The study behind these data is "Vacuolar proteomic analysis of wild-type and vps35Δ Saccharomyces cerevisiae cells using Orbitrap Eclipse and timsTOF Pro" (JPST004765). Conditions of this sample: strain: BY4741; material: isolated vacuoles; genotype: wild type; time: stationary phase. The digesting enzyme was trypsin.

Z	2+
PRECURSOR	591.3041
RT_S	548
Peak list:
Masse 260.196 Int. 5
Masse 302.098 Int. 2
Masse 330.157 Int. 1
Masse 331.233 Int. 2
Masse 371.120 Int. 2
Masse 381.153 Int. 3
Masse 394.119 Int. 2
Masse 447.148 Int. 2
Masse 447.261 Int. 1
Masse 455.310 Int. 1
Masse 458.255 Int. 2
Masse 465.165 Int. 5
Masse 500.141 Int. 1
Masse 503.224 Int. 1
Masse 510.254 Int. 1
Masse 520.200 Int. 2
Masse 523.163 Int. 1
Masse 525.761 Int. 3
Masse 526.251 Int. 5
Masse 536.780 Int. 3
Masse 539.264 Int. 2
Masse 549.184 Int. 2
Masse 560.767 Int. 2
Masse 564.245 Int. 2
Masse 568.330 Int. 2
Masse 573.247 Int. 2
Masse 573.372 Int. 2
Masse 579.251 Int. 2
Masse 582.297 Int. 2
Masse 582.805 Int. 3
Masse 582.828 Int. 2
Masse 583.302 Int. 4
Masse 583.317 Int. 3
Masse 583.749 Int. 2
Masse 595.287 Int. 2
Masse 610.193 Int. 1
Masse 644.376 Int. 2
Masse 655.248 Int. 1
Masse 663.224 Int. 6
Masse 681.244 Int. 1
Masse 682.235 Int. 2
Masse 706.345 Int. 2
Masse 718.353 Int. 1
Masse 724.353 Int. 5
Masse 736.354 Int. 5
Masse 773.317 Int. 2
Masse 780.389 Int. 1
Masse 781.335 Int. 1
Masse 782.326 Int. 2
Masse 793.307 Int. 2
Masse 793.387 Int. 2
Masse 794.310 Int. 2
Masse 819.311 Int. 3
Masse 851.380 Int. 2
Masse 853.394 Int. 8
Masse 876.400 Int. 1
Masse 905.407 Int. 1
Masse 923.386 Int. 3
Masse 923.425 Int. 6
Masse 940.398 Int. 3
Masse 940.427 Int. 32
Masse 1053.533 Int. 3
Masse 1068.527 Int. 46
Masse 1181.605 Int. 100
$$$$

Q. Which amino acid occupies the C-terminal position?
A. The residue is lysine (K).

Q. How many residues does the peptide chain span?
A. Its length is 10 residues.

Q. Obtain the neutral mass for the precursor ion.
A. The calculation (m/z − 1.00728) × 2 returns 1180.594 Da.

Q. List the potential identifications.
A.
1. LKSEYDDAIK (confidence 0.99)

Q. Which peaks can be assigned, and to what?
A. {"260.196": "y2", "331.233": "y3", "724.353": "y6", "853.394": "y7", "940.427": "y8", "1068.527": "y9", "458.255": "b4", "736.354": "b6", "851.380": "b7", "706.345": "y6-H2O", "525.761": "y9-H2O²⁺", "526.251": "y9-NH3²⁺", "582.297": "precursor-H2O²⁺", "1181.605": "precursor", "302.098": "int DDA", "465.165": "int YDDA"}